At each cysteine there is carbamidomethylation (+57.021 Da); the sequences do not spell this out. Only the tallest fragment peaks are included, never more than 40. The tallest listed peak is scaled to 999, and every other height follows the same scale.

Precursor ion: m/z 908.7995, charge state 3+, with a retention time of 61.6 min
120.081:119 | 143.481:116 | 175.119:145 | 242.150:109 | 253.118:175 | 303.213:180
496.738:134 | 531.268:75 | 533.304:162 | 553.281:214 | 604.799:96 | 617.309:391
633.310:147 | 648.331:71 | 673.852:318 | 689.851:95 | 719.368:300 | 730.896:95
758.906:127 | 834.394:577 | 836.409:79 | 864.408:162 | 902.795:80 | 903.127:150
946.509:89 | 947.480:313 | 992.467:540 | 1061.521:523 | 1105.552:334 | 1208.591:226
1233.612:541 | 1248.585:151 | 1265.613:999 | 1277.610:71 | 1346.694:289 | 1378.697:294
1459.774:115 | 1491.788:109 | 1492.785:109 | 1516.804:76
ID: unassigned
Observed mass: 2723.377 Da

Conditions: Enzyme used for proteolysis: trypsin. The instrument used was Orbitrap Ascend.